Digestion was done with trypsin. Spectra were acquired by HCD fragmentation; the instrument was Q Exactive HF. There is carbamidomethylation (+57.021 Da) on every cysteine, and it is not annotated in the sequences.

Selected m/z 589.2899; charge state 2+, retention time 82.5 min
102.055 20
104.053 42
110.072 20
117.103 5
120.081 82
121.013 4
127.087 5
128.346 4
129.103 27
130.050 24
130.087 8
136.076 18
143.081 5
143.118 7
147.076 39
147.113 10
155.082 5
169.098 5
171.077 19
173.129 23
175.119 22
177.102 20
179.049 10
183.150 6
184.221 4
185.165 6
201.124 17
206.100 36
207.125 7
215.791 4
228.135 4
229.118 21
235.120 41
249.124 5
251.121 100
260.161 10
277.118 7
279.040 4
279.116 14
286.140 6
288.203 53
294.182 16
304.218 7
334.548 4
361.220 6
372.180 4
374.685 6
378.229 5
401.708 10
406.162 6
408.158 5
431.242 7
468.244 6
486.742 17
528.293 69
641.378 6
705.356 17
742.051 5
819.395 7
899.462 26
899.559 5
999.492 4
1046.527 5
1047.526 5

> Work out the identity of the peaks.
{"imm(E)": 102.06, "imm(M)": 104.05, "imm(H)": 110.07, "imm(F)": 120.08, "y(1)-H2O": 129.10, "y(1)-NH3": 130.09, "y(1)": 147.11, "int PH-CO": 207.13, "int PH": 235.12, "int FE-CO": 249.12, "a(2)": 251.12, "int FE": 277.12, "b(2)": 279.12, "y(2)": 294.18, "int FEE": 406.16, "b(3)": 408.16, "y(3)": 431.24, "y(4)": 528.29, "y(5)": 641.38, "y(7)": 899.46, "y(8)": 1046.53, "y(8) iso1": 1047.53}

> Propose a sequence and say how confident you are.
#1 MFEELPHFK: very strong, 99%

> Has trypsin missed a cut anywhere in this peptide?
None.

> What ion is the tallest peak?
The peak at m/z 251.121 comes from a(2), that is, the first 2 residues (MF), charge 1+, minus CO.